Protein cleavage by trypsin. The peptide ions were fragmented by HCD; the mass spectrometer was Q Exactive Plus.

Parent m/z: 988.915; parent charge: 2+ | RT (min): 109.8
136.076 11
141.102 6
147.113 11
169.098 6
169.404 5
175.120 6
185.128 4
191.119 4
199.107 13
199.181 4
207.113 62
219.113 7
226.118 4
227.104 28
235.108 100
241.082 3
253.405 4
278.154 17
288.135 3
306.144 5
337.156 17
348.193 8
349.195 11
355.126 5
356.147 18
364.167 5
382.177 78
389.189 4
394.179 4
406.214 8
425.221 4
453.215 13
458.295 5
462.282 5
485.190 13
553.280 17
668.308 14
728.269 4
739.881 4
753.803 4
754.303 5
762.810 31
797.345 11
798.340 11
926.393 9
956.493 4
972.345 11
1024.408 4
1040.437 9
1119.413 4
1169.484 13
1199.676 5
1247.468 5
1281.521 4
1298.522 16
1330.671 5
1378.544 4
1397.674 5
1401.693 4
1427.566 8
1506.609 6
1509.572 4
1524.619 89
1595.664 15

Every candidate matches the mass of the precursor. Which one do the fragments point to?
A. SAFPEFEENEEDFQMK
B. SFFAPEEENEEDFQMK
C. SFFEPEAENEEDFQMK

(B)
Matches (b and y ions) = 11 for A, 17 for B and 13 for C.

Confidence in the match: 99%
Fragment assignments: 147.113 = y_1, 278.154 = y_2, 406.214 = y_3, 553.280 = y_4, 668.308 = y_5, 797.345 = y_6, 926.393 = y_7, 1040.437 = y_8, 1169.484 = y_9, 1298.522 = y_10, 1427.566 = y_11, 1524.619 = y_12, 762.810 = y_12++, 1595.664 = y_13, 235.108 = b_2, 382.177 = b_3, 453.215 = b_4, 389.189 = y_3-NH3, 1506.609 = y_12-H2O, 753.803 = y_12-H2O++, 754.303 = y_12-NH3++, 364.167 = b_3-H2O, 207.113 = a_2, 425.221 = a_4, 141.102 = internal AP-CO, 169.098 = internal AP, 191.119 = internal FA-CO, 199.107 = internal PE-CO, 219.113 = internal FA, 227.104 = internal PE, 356.147 = internal PEE, 485.190 = internal PEEE